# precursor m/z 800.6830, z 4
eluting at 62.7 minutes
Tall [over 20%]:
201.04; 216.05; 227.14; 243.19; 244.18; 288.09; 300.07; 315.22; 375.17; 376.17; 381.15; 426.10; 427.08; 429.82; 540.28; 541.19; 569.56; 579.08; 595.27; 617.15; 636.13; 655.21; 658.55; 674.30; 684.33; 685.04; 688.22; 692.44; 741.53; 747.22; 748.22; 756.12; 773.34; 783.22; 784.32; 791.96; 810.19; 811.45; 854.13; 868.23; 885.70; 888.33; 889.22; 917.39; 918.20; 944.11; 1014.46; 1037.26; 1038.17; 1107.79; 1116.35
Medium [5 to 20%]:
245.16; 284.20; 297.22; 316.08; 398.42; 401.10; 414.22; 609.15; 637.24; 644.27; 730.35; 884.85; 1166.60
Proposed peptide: SLVFAHGFNVHFHQIVPPANVDVFLVAPK
Conf.: 99%
Alternatives: -
PTMs: none | Monoisotopic mass: 3198.7131 Da | Backbone bonds with an ion: 15 of 28 | Source protein: Ketol-acid reductoisomerase (NADP(+)) (ilvC, A0AAP1E557) | Position in protein: 102-130
Fragment assignments: 244.18 [y2]; 315.22 [y3]; 414.22 [y4]; 674.30 [y6]; 773.34 [y7]; 888.33 [y8]; 854.13 [y16++]; 1038.17 [y28+++]; 201.04 [b2]; 300.07 [b3]; 655.21 [b6]; 811.45 [b14++]; 868.23 [b15++]; 579.08 [b15+++]; 917.39 [b16++]; 1014.46 [b18++]; 297.22 [y3-H2O]

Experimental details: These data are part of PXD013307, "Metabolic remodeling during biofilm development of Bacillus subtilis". The sample originates from Bacillus subtilis subsp. subtilis NCIB 3610 = ATCC 6051 = DSM 10. The enzyme used for digestion was trypsin. Fragmentation | HCD. Fragment tolerance: 0.5 m/z.